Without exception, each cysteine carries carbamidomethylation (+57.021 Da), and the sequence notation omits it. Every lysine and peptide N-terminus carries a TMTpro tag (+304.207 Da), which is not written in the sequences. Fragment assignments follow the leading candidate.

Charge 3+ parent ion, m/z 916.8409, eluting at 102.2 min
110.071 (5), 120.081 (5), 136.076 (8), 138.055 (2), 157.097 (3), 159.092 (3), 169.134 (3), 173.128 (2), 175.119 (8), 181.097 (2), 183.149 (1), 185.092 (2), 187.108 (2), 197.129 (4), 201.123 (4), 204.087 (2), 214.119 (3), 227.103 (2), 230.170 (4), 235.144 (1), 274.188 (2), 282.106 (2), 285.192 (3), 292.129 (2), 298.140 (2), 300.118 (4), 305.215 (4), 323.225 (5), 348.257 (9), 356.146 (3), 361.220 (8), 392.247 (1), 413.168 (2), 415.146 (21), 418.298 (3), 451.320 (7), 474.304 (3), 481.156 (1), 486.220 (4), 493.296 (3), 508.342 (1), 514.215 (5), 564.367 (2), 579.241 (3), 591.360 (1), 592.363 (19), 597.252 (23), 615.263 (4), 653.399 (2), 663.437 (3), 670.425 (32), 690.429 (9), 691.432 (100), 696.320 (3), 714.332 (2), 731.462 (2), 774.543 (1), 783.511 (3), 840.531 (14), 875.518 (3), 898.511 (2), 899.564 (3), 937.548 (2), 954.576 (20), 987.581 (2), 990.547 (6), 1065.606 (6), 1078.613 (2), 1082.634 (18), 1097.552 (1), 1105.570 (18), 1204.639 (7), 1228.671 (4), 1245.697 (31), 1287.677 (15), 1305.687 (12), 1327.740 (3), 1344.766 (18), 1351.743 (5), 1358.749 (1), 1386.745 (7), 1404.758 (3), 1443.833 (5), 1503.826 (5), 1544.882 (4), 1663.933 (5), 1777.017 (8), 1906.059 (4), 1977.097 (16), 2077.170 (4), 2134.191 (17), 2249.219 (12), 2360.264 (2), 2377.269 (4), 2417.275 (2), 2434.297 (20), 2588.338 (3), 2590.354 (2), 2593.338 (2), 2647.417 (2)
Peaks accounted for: 175.12 is y1; 274.19 is y2; 361.22 is y3; 474.30 is y4; 670.43 is y6; 783.51 is y7; 840.53 is y8; 954.58 is y9; 1082.63 is y10; 1245.70 is y11; 1344.77 is y12; 1443.83 is y13; 1544.88 is y14; 392.25 is b1; 493.30 is b2; 592.36 is b3; 691.43 is b4; 875.52 is b6; 990.55 is b7; 1105.57 is b8; 1204.64 is b9; 1305.69 is b10; 1404.76 is b11; 1503.83 is b12; 653.40 is y6-NH3; 937.55 is y9-NH3; 1065.61 is y10-NH3; 1228.67 is y11-NH3; 1327.74 is y12-NH3; 1287.68 is b10-H2O; 1386.75 is b11-H2O; 564.37 is a3; 663.44 is a4; 157.10 is internal-PS-CO; 169.13 is internal-VP-CO; 173.13 is internal-TV-CO; 185.09 is internal-PS; 187.11 is internal-SV; 197.13 is internal-VP; 201.12 is internal-TV; 282.11 is internal-PSD-H2O; 292.13 is internal-YQ; 300.12 is internal-PSD; 415.15 is internal-PSDD; 514.22 is internal-PSDDV; 615.26 is internal-PSDDVT; 136.08 is immonium Y; 305.22 is intact tag
Assignment: STVVPSDDVTVVYQNGLPVISVR
Assignment confidence: 99%
Also possible: -
Monoisotopic mass: 2747.5030 Da | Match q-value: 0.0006 | Source protein: Calcium uniporter protein (Mcu, A6K3V1) | Protein's organism: Rattus norvegicus

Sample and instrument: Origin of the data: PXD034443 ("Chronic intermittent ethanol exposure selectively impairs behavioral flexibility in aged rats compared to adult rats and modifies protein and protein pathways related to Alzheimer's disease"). Sample: Rattus norvegicus. Proteolysis was carried out with trypsin. Mass spectrometer used: Q Exactive HF.